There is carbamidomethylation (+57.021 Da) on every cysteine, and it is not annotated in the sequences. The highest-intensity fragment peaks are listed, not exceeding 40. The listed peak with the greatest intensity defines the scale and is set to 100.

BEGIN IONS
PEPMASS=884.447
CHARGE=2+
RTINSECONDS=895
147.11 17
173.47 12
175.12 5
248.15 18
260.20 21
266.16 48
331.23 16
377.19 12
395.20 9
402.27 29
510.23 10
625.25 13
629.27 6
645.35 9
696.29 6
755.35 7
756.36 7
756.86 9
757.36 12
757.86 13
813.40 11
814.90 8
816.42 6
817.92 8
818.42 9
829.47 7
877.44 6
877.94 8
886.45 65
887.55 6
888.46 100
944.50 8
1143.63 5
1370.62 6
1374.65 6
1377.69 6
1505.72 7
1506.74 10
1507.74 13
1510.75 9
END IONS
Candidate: HKEDDAKDAIQDAAIK [confident, 99%]
Modified residues: none; Chemical formula: C74H122N22O28; Calculated monoisotopic mass: 1766.8799 Da; Explained intensity: 39%; Cleavages seen: 12 of 15; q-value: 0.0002; Observed mass: 1766.879 Da
Fragment assignments:
147.11,y1
248.15,b2-H2O
260.20,y2
266.16,b2
331.23,y3
377.19,b3-H2O
395.20,b3
402.27,y4
510.23,b4
625.25,b5
645.35,y6
696.29,b6
829.47,y8
944.50,y9
1143.63,y11

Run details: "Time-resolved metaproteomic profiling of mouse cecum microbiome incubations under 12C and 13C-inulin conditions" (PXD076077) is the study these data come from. The peptides result from digestion with trypsin. MS/MS on Orbitrap Fusion, fragmentation by HCD.